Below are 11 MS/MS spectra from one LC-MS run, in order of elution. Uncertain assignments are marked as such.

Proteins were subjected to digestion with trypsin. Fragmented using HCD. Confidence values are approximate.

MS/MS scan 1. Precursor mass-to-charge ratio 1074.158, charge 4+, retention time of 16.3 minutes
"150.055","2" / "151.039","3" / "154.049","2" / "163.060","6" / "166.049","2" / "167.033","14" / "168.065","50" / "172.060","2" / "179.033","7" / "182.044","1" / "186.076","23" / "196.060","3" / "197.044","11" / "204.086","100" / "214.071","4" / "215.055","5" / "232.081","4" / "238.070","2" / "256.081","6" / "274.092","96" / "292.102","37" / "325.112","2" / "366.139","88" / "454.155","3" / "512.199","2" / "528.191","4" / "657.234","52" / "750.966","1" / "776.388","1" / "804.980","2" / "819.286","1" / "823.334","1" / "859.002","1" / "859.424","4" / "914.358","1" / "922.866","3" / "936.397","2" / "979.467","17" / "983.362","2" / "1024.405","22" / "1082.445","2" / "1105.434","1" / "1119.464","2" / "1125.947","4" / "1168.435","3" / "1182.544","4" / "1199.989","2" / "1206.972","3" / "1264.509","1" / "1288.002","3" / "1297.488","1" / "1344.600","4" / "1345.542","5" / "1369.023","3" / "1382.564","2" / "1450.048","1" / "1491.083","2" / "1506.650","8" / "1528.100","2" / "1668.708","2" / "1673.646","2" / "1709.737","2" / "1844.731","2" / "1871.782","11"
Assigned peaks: HexNAc-2H2O oxonium (168.065), HexNAc-H2O oxonium (186.076), HexNAc oxonium (204.086), NeuAc-H2O oxonium (274.092), NeuAc oxonium (292.102), HexHexNAc oxonium (366.139), Hex2HexNAc oxonium (528.191), HexHexNAcNeuAc oxonium (657.234), Y2+++ (750.966), Y3+++ (804.980), y7 (823.334), Y4+++ (859.002), Y0++ (922.866), y8 (983.362), Y1++ (1024.405), Y2++ (1125.947), y10 (1168.435), Y3++ (1206.972), Y4++ (1288.002), y11 (1297.488), Y5++ (1369.023), Y0 (1844.731)
Sequences that fit:
1. FANNTEGQC[+57.0215]GTC[+57.0215]TNDR carrying about 2449 Da of N-glycan of unsettled composition	good

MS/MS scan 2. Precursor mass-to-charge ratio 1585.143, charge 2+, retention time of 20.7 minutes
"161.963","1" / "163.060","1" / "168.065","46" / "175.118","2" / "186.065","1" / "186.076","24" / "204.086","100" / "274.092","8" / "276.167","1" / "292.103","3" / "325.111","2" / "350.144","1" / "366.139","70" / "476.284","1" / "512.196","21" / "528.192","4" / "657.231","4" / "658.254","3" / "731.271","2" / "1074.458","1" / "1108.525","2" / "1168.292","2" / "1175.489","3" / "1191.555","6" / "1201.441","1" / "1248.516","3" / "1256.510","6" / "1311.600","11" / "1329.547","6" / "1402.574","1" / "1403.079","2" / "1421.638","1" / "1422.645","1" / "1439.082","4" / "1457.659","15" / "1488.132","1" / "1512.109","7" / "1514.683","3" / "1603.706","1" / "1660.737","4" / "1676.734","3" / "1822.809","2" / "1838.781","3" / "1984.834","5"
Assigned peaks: HexNAc-2H2O oxonium (168.065), y1 (175.118), HexNAc-H2O oxonium (186.076), HexNAc oxonium (204.086), NeuAc-H2O oxonium (274.092), y2 (276.167), NeuAc oxonium (292.103), HexHexNAc oxonium (366.139), y4 (476.284), HexHexNAcFuc oxonium (512.196), Hex2HexNAc oxonium (528.192), HexHexNAcNeuAc oxonium (657.231), Y0 (1108.525), Y1 (1311.600), Y1+Fuc (1457.659), Y2 (1514.683), Y2+Fuc (1660.737), Y3 (1676.734), Y4 (1838.781)
Sequences that fit:
1. GC[+57.0215]MAN[+2059.7349]VTVTR via the M+1 peak	good
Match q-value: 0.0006
Stretches of unproven order: G1-V6, T7-V8

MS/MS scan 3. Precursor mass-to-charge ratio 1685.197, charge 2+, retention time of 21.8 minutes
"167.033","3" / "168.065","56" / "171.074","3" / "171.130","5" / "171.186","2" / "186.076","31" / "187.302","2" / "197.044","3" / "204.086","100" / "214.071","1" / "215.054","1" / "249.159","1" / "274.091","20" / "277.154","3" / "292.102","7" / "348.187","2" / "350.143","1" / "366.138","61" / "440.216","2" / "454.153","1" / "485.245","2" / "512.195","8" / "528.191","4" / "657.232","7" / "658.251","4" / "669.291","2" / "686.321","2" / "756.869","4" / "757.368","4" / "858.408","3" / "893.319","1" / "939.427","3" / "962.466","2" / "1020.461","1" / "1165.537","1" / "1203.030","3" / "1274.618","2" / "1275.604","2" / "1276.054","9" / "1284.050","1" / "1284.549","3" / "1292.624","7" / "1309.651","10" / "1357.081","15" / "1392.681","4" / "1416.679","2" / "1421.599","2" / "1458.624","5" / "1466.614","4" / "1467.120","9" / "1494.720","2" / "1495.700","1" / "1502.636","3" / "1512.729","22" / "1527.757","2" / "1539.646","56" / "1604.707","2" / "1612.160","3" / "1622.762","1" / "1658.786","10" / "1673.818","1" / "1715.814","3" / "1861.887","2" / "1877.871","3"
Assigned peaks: HexNAc-2H2O oxonium (168.065), HexNAc-H2O oxonium (186.076), HexNAc oxonium (204.086), a2 (249.159), NeuAc-H2O oxonium (274.091), b2 (277.154), NeuAc oxonium (292.102), y3 (348.187), HexHexNAc oxonium (366.138), b3 (440.216), y4 (485.245), HexHexNAcFuc oxonium (512.195), Hex2HexNAc oxonium (528.191), HexHexNAcNeuAc oxonium (657.232), y6-NH3 (669.291), y6 (686.321), Y1++ (756.869), Y1++ isotope (757.368), Y2++ (858.408), Y3++ (939.427), b8 (962.466), Y4++ (1020.461), Y0 (1309.651), Y1 (1512.729), Y1+Fuc (1658.786), Y2 (1715.814), Y2+Fuc (1861.887), Y3 (1877.871)
Sequences that fit:
1. YLYLASN[+2059.7349]HSNK	good
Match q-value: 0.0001
Stretches of unproven order: Y1-L2, L4-A5, S6-N7, S9-K11

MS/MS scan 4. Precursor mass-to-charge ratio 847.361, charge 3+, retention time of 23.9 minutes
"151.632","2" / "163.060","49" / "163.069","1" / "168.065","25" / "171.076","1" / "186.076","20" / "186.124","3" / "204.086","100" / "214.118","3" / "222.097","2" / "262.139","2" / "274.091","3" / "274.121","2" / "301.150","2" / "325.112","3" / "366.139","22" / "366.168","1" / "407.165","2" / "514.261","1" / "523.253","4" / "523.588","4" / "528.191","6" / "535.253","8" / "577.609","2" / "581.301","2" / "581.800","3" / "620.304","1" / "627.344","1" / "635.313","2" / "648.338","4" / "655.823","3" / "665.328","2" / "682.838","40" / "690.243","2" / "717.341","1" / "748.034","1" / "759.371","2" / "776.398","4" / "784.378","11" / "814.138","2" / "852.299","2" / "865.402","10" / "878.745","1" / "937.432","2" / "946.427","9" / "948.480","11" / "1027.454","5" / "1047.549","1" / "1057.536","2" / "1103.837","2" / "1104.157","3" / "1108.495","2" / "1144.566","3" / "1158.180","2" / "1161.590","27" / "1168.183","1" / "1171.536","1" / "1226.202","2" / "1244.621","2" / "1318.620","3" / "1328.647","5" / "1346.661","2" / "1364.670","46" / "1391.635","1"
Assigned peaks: HexNAc-2H2O oxonium (168.065), HexNAc-H2O oxonium (186.076), a2 (186.124), HexNAc oxonium (204.086), b2 (214.118), y2 (262.139), int(IC[+57.0215]) (274.121), int(TAQ) (301.150), HexHexNAc oxonium (366.139), b5 (514.261), Y2+++ (523.253), Y2+++ isotope (523.588), Hex2HexNAc oxonium (528.191), y4 (535.253), Y0++ (581.301), Y0++ isotope (581.800), b6 (627.344), y5 (648.338), Y1++ (682.838), y6-NH3 (759.371), y6 (776.398), Y2++ (784.378), Y3++ (865.402), Y4++ (946.427), y8 (948.480), Y5++ (1027.454), y9 (1047.549), Y0 (1161.590), Y1 (1364.670)
Sequences that fit:
1. N[+1378.4757]VTAQIC[+57.0215]IDK	good
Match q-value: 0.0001
Stretches of unproven order: T3-A4, C7-I8, D9-K10

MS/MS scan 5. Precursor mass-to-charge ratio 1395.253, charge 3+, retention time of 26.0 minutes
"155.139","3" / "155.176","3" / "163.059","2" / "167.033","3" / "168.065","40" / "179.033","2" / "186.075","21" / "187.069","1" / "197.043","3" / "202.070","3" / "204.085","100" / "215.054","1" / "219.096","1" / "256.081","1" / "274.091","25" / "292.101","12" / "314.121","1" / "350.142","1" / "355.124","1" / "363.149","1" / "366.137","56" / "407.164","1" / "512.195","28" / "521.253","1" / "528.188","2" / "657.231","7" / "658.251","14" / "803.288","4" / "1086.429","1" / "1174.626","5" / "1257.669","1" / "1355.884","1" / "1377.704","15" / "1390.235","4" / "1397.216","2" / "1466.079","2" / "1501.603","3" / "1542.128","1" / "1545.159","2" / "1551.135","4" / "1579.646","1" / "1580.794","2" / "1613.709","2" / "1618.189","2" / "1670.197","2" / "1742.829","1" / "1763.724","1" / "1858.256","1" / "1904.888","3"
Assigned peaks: none
Sequences that fit: not identified

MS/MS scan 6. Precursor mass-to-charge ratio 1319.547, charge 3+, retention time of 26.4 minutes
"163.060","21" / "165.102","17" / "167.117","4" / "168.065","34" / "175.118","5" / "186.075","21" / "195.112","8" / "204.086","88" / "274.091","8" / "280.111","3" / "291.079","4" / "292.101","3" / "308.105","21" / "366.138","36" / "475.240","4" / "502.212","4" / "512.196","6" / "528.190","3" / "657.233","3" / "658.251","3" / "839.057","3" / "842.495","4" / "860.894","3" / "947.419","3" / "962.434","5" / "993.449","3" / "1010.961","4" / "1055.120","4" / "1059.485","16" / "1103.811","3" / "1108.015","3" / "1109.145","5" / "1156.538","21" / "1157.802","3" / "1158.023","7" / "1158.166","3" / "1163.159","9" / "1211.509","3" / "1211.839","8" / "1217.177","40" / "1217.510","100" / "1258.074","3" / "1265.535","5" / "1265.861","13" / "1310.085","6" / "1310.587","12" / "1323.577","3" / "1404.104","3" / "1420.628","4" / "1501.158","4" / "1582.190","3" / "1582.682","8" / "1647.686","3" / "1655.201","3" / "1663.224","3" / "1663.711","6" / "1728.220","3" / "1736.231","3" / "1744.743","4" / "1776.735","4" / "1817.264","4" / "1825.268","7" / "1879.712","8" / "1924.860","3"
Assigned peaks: none
Sequences that fit: no reliable match

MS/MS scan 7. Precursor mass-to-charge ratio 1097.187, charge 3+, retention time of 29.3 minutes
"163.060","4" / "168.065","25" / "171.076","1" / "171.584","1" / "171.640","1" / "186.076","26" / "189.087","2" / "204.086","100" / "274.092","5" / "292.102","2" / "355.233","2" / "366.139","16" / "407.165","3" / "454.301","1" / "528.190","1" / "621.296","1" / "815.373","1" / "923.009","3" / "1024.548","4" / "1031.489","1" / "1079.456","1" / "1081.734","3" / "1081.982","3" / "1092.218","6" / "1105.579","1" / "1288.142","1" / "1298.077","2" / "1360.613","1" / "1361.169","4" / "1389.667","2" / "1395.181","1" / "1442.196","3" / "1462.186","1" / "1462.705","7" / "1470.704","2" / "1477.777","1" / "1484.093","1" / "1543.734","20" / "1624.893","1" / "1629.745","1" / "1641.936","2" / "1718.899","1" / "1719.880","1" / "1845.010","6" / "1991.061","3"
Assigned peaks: none
Sequences that fit: no reliable match

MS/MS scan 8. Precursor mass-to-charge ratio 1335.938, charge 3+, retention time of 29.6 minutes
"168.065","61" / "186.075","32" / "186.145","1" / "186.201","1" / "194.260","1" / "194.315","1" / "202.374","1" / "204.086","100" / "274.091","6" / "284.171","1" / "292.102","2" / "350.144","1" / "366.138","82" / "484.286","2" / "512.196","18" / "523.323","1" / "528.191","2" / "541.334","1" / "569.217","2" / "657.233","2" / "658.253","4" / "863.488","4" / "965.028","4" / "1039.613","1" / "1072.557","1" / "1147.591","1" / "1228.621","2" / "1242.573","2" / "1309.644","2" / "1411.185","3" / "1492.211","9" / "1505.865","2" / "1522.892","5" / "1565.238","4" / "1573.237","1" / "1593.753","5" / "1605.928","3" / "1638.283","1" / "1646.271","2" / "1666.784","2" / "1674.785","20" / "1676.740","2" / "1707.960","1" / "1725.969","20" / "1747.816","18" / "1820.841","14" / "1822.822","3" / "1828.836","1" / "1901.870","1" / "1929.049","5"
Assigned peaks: HexNAc-2H2O oxonium (168.065), HexNAc-H2O oxonium (186.075), HexNAc oxonium (204.086), y2 (284.171), HexHexNAc oxonium (366.138), y4 (484.286), HexHexNAcFuc oxonium (512.196), b6-H2O (523.323), Hex2HexNAc oxonium (528.191), b6 (541.334), Y1++ (863.488), Y2++ (965.028), b11 (1039.613), Y0 (1522.892), Y1 (1725.969), Y2 (1929.049)
Sequences that fit:
1. VVTVAALGTNISIHK carrying about 2483 Da of N-glycan of unsettled composition	good

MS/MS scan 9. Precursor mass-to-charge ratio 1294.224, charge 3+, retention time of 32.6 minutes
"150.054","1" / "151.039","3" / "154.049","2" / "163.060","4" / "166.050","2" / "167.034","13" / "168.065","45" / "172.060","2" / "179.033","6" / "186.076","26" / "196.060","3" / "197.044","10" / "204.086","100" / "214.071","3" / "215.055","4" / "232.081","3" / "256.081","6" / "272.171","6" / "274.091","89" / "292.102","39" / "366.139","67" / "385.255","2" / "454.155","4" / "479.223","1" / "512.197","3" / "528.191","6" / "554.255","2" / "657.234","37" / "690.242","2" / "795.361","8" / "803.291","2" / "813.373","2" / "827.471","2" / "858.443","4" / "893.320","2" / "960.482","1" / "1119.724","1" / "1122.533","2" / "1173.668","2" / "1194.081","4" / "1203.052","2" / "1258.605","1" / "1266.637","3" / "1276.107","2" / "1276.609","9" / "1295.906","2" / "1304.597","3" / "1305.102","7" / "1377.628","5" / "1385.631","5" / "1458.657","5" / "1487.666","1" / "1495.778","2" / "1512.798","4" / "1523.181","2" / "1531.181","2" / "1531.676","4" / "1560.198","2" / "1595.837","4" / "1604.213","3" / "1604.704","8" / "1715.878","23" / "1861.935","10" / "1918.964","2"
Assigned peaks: HexNAc-2H2O oxonium (168.065), HexNAc-H2O oxonium (186.076), HexNAc oxonium (204.086), y2 (272.171), NeuAc-H2O oxonium (274.091), NeuAc oxonium (292.102), HexHexNAc oxonium (366.139), y3 (385.255), HexHexNAcFuc oxonium (512.197), Hex2HexNAc oxonium (528.191), HexHexNAcNeuAc oxonium (657.234), b8-NH3 (813.373), y8 (827.471), Y1++ (858.443), Y5++ (1203.052), Y0 (1512.798), Y1 (1715.878), Y1+Fuc (1861.935), Y2 (1918.964)
Sequences that fit:
1. ITDIENGSLANIPR carrying about 2368 Da of N-glycan of unsettled composition	good

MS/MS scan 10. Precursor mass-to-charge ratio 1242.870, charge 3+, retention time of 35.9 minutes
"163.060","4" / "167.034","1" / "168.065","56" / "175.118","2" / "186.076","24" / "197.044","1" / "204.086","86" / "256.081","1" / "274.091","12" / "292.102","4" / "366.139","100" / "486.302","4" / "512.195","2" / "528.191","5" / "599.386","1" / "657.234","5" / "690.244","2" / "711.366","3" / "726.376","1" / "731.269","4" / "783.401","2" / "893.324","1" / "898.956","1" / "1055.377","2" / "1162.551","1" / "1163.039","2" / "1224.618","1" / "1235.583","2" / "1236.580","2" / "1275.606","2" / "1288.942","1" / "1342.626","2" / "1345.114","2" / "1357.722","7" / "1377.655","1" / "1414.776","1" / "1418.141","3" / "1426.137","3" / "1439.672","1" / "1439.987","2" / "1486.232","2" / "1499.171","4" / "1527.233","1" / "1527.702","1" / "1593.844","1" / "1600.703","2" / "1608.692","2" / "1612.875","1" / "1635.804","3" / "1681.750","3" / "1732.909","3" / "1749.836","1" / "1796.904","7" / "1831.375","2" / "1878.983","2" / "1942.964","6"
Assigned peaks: none
Sequences that fit: no peptide assigned

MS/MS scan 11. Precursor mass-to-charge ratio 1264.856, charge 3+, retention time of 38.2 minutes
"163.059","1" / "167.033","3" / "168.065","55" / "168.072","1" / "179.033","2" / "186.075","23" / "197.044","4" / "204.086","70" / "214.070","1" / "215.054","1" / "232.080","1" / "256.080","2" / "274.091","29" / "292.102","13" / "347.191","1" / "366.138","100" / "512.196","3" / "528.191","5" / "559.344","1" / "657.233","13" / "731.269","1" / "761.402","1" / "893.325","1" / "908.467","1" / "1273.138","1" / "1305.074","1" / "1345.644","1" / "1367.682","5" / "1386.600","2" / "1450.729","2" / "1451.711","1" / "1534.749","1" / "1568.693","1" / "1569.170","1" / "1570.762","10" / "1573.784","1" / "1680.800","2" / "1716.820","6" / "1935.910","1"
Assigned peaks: HexNAc-2H2O oxonium (168.065), HexNAc-H2O oxonium (186.075), HexNAc oxonium (204.086), NeuAc-H2O oxonium (274.091), NeuAc oxonium (292.102), y3 (347.191), HexHexNAc oxonium (366.138), HexHexNAcFuc oxonium (512.196), Hex2HexNAc oxonium (528.191), y5 (559.344), HexHexNAcNeuAc oxonium (657.233), y7 (761.402), y8 (908.467), Y0 (1367.682), Y1 (1570.762), Y1+Fuc (1716.820), Y3 (1935.910)
Sequences that fit:
1. N[+2424.8671]MTLFSDLVAEK	good
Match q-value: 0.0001
Stretches of unproven order: N1-L4, S6-D7, L8-V9, A10-K12